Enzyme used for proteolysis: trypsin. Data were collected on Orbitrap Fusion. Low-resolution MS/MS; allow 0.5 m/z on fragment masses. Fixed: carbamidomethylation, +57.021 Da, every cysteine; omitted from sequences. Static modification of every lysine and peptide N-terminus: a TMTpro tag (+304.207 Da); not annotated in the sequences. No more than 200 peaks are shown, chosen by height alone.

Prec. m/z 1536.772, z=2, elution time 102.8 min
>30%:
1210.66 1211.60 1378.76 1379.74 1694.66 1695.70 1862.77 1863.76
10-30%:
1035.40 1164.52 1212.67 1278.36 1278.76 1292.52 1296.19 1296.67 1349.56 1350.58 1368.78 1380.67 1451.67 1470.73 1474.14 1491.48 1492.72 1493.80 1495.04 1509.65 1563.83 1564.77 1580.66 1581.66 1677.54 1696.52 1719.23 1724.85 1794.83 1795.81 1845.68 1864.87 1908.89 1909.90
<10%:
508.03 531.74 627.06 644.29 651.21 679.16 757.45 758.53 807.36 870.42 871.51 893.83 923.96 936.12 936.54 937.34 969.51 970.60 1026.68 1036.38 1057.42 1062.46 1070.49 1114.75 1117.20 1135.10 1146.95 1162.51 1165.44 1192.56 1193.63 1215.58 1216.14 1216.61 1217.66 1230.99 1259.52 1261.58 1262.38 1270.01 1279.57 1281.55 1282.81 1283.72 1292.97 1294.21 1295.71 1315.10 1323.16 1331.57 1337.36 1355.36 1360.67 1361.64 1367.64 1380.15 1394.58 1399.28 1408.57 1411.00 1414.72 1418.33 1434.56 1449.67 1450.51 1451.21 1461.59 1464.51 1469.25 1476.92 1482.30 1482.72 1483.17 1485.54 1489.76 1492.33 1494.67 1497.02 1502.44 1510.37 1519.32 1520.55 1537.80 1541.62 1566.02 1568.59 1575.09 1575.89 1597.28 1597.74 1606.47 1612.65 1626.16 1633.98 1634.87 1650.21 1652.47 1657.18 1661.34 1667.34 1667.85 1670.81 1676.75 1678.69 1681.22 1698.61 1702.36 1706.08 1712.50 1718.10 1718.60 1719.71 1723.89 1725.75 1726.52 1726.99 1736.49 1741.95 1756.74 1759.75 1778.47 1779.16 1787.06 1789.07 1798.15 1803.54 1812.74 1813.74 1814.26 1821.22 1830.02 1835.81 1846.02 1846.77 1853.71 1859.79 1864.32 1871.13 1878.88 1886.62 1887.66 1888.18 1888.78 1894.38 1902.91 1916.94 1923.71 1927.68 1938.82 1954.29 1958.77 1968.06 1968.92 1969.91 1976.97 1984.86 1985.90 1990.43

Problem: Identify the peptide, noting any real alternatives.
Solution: DCVGAEVENACANPAPGSVILLENLR (99%)

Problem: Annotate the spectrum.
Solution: 644.29 is y_5, 757.45 is y_6, 870.42 is y_7, 969.51 is y_8, 1210.66 is y_11, 1378.76 is y_13, 1492.72 is y_14, 1563.83 is y_15, 1723.89 is y_16, 1794.83 is y_17, 1908.89 is y_18, 807.36 is b_5, 1035.40 is b_7, 1164.52 is b_8, 1349.56 is b_10, 1509.65 is b_11, 1580.66 is b_12, 1694.66 is b_13, 1862.77 is b_15, 1192.56 is y_11-H2O, 1261.58 is b_9-NH3, 1331.57 is b_10-H2O, 1676.75 is b_13-H2O, 1845.68 is b_15-NH3, 651.21 is a_3, 758.53 is y_6 isotope, 970.60 is y_8 isotope, 1036.38 is b_7 isotope, 1165.44 is b_8 isotope, 1211.60 is y_11 isotope, 1350.58 is b_10 isotope, 1379.74 is y_13 isotope, 1493.80 is y_14 isotope, 1581.66 is b_12 isotope, 1695.70 is b_13 isotope, 1795.81 is y_17 isotope, 1863.76 is b_15 isotope, 1909.90 is y_18 isotope

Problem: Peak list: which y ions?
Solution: y5, y6, y7, y8, y11, y13, y14, y15, y16, y17 and y18.

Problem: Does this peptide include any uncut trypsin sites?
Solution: None.